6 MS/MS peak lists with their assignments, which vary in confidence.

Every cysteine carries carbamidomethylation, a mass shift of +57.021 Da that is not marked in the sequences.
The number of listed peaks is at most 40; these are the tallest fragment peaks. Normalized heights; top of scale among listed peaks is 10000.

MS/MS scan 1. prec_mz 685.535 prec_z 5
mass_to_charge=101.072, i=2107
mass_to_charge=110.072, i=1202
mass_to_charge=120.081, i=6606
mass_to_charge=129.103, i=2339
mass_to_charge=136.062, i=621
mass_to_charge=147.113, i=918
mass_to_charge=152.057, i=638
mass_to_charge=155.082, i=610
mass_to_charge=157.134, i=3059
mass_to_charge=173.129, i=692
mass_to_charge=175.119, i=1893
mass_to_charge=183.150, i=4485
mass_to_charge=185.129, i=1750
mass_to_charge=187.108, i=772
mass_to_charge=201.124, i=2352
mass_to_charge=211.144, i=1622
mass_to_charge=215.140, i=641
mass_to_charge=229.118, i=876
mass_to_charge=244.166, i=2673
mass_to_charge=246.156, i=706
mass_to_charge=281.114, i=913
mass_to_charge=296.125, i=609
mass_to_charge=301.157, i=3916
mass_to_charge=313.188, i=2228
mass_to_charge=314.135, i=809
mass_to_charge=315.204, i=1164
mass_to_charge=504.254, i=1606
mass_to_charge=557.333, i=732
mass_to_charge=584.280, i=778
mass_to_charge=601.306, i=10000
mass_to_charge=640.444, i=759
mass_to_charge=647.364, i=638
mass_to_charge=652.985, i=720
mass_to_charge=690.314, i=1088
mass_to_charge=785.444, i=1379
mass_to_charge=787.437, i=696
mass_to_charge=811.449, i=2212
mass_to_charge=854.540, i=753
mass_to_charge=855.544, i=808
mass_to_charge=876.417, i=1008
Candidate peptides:
* AIQFGFDES[Phospho]PAITHSTPHAAGSVPIPIPGSNAR picked at isotope +1	25%
* AIQFGFDESPAITHST[Phospho]PHAAGSVPIPIPGSNAR picked at isotope +1	15%
* AIQFGFDESPAITHSTPHAAGS[Phospho]VPIPIPGSNAR picked at isotope +1	10%
* AIQFGFDESPAITHS[Phospho]TPHAAGSVPIPIPGSNAR picked at isotope +1	5%
Positional isomers that this scan does not fully resolve.
Fragment ions (first sequence): 101.072 -> imm. Q | 110.072 -> imm. H | 120.081 -> imm. F | 155.082 -> int(PG) | 157.134 -> a2 | 175.119 -> y1 | 183.150 -> int(PI-CO) | 185.129 -> b2 | 187.108 -> int(SV) | 211.144 -> int(PI) | 215.140 -> int(IT) | 246.156 -> y2 | 301.157 -> y6²⁺ | 313.188 -> b3 | 504.254 -> y5 | 584.280 -> y6-NH3 | 601.306 -> y6 | 811.449 -> y8

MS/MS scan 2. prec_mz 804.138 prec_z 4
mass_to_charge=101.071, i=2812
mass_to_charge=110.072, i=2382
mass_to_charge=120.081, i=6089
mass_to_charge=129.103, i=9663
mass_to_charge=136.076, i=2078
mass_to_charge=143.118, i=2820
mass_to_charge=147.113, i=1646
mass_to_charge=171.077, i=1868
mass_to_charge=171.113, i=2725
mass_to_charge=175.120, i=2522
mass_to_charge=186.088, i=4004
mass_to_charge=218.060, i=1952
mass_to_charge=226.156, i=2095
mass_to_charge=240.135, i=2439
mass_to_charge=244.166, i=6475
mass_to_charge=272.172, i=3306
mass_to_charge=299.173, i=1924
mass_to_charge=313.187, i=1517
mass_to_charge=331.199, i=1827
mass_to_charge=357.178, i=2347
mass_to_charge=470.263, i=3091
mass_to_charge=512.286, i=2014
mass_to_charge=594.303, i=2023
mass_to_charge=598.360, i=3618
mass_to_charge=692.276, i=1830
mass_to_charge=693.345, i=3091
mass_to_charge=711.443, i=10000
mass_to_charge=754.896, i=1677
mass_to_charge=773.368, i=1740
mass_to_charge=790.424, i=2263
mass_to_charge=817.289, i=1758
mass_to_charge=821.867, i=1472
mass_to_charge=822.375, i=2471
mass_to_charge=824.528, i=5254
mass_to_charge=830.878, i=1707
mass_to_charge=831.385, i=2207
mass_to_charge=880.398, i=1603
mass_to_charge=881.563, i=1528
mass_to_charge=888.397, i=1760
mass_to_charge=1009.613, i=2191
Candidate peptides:
* KLGLDAILGQSSTAVSNTDGKTS[Phospho]PVGSHS[Phospho]PK picked at isotope +1	30%
* KLGLDAILGQSSTAVSNTDGKTS[Phospho]PVGS[Phospho]HSPK picked at isotope +1	20%
* KLGLDAILGQSSTAVS[Phospho]NTDGKTSPVGSHS[Phospho]PK picked at isotope +1	10%
* KLGLDAILGQSSTAVS[Phospho]NTDGKTSPVGS[Phospho]HSPK picked at isotope +1	10%
Positional isomers that this scan does not fully resolve.
Fragment ions (first sequence): 101.071 -> imm. Q | 110.072 -> imm. H | 129.103 -> y1-H2O | 147.113 -> y1 | 226.156 -> y2-H2O | 244.166 -> y2 | 299.173 -> int(LGQ) | 313.187 -> y3-H3PO4 | 357.178 -> int(GLDA) | 594.303 -> y6-H3PO4 | 598.360 -> b6 | 692.276 -> y6 | 711.443 -> b7 | 790.424 -> y8-H3PO4 | 824.528 -> b8 | 830.878 -> y16-H3PO4²⁺ | 831.385 -> y16-H3PO4²⁺ iso1 | 880.398 -> y17-H3PO4²⁺ | 881.563 -> b9 | 888.397 -> y8 | 1009.613 -> b10

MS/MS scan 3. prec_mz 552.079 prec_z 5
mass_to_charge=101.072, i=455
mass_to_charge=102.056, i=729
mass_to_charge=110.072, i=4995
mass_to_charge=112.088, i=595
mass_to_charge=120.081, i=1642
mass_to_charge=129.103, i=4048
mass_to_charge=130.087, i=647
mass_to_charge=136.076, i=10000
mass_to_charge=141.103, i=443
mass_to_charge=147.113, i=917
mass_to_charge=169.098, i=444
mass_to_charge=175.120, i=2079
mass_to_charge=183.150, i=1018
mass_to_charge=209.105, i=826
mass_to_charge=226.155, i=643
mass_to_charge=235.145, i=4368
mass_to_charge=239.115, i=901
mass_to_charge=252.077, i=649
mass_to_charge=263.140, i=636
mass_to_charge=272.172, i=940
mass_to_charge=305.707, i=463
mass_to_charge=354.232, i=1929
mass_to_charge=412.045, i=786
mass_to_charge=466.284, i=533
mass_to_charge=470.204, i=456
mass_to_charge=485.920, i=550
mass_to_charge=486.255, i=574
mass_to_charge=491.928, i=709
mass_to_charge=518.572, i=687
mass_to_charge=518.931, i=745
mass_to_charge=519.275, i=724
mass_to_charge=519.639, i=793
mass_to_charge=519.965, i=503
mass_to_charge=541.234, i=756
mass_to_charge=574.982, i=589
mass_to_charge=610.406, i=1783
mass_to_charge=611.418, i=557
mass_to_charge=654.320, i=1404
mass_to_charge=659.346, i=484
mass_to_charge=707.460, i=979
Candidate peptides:
* YVSGTSHALPPTNTHTTTT[Phospho]PPKLPR picked at isotope +2	15%
* YVS[Phospho]GTSHALPPTNTHTTTTPPKLPR picked at isotope +2	10%
* YVSGTS[Phospho]HALPPTNTHTTTTPPKLPR picked at isotope +2	5%
* YVSGTSHALPPTNTHT[Phospho]TTTPPKLPR picked at isotope +2	5%
Positional isomers that this scan does not fully resolve.
Fragment ions (first sequence): 110.072 -> imm. H | 112.088 -> imm. R-NH3 | 136.076 -> imm. Y | 175.120 -> y1 | 209.105 -> int(HA) | 226.155 -> int(PK) | 235.145 -> a2 | 239.115 -> int(TH) | 263.140 -> b2 | 272.172 -> y2 | 305.707 -> y5²⁺ | 354.232 -> y6²⁺ | 486.255 -> y8-H2O²⁺ | 610.406 -> y5 | 654.320 -> b13-H2O²⁺ | 707.460 -> y6

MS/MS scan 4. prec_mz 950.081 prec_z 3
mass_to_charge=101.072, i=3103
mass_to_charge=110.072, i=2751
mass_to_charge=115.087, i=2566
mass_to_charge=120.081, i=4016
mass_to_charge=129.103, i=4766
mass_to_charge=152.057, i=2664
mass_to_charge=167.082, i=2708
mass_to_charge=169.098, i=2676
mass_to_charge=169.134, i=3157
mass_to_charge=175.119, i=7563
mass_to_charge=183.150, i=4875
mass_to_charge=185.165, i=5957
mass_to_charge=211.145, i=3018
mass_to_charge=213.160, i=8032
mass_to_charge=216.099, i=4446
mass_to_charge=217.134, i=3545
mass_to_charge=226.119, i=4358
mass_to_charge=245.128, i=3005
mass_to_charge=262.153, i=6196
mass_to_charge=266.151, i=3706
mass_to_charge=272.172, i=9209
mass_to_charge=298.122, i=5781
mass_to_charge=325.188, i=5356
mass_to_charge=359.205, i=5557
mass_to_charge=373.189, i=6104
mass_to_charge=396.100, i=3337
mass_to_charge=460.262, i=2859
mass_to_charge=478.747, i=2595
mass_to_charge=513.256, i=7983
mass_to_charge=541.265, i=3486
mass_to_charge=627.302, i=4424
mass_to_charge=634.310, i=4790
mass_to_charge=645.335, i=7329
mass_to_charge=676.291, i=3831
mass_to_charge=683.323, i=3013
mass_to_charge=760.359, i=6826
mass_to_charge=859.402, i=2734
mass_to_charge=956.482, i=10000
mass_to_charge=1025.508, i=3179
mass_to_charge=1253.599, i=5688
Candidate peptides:
* MSPLNTDSSPFQSSPM[Oxidation]S[Phospho]PVDNATSPR picked at isotope +2	70%
* MSPLNTDSSPFQSS[Phospho]PM[Oxidation]SPVDNATSPR picked at isotope +2	5%
Positional isomers that this scan does not fully resolve.
Fragment ions (first sequence): 101.072 -> imm. Q | 120.081 -> imm. F | 175.119 -> y1 | 266.151 -> y5²⁺ | 272.172 -> y2 | 298.122 -> b3-H2O | 325.188 -> int(PLN) | 359.205 -> y3 | 373.189 -> int(PFQ) | 478.747 -> y9²⁺ | 513.256 -> y10-H3PO4²⁺ | 541.265 -> int(PLNTD) | 645.335 -> y6 | 760.359 -> y7 | 956.482 -> y9 | 1025.508 -> y10-H3PO4

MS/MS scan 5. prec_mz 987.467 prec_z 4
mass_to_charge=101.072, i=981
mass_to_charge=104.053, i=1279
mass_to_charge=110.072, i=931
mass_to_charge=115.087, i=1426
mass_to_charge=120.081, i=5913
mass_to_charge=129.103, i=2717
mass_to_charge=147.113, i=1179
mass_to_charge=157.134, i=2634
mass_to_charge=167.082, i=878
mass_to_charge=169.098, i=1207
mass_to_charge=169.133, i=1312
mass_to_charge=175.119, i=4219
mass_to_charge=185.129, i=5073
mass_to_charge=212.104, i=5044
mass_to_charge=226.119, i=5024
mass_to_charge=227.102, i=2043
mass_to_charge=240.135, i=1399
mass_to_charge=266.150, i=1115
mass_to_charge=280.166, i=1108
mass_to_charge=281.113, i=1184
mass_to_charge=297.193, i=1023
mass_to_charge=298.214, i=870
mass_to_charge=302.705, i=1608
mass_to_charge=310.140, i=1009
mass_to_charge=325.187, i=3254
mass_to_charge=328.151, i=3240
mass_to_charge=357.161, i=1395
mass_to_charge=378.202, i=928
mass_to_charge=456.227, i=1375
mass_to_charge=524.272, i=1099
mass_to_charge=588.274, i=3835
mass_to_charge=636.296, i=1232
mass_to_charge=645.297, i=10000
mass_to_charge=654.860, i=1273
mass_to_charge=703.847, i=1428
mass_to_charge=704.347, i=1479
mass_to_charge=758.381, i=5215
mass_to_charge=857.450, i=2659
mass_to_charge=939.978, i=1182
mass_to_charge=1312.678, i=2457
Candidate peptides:
* AIIPET[Phospho]PVTEFEDTPVSPDASPQMPNIMVLGPSNDR picked at isotope +2	25%
* AIIPETPVTEFEDTPVS[Phospho]PDASPQMPNIMVLGPSNDR picked at isotope +2	15%
* AIIPETPVTEFEDT[Phospho]PVSPDASPQMPNIMVLGPSNDR picked at isotope +2	10%
* AIIPETPVTEFEDTPVSPDAS[Phospho]PQMPNIMVLGPSNDR picked at isotope +2	10%
Positional isomers that this scan does not fully resolve.
Fragment ions (first sequence): 101.072 -> imm. Q | 104.053 -> imm. M | 120.081 -> imm. F | 157.134 -> a2 | 175.119 -> y1 | 185.129 -> b2 | 212.104 -> int(PN) | 226.119 -> int(PQ) | 227.102 -> int(PE) | 298.214 -> b3 | 325.187 -> int(PNI) | 357.161 -> int(PQM) | 456.227 -> int(MPNI) | 588.274 -> y5 | 645.297 -> y6 | 758.381 -> y7 | 857.450 -> y8 | 1312.678 -> y12

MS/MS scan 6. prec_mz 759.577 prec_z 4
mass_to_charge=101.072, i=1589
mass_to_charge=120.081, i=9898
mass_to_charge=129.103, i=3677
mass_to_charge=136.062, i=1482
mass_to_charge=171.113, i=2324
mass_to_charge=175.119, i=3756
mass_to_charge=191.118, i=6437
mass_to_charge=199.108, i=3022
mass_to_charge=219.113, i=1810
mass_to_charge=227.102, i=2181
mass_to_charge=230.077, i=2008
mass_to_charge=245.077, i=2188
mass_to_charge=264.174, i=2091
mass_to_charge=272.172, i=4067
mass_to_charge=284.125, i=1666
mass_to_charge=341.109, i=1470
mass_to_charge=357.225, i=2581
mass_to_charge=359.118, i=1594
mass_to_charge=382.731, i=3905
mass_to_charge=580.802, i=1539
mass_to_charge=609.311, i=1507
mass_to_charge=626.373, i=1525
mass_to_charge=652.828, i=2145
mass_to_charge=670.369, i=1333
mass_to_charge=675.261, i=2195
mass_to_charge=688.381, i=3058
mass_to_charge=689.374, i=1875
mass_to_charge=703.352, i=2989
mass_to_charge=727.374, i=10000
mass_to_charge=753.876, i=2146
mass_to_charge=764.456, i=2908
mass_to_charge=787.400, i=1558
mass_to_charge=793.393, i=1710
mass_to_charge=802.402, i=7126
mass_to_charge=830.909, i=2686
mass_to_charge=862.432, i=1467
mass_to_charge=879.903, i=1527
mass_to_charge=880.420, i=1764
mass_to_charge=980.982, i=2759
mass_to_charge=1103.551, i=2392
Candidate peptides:
* GGDEQPEGFEDATPTTSGPSSGHS[Phospho]PTRPR picked at isotope +1	40%
* GGDEQPEGFEDATPTTSGPS[Phospho]SGHSPTRPR picked at isotope +1	15%
* GGDEQPEGFEDATPTTSGPSS[Phospho]GHSPTRPR picked at isotope +1	10%
Positional isomers that this scan does not fully resolve.
Fragment ions (first sequence): 101.072 -> imm. Q | 120.081 -> imm. F | 175.119 -> y1 | 230.077 -> b3 | 272.172 -> y2 | 284.125 -> int(PEG) | 341.109 -> b4-H2O | 359.118 -> b4 | 580.802 -> y11-H3PO4²⁺ | 609.311 -> y12-H3PO4²⁺ | 626.373 -> y5 | 652.828 -> y13-H3PO4²⁺ | 675.261 -> int(PEGFED) | 703.352 -> y14-H3PO4²⁺ | 753.876 -> y15-H3PO4²⁺ | 802.402 -> y16-H3PO4²⁺

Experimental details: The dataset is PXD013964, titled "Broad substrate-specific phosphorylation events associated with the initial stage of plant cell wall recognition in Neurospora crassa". Species: Neurospora crassa. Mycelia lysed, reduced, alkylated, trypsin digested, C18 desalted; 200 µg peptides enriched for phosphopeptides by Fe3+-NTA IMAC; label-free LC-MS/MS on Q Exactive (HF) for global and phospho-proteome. Proteins were digested with trypsin.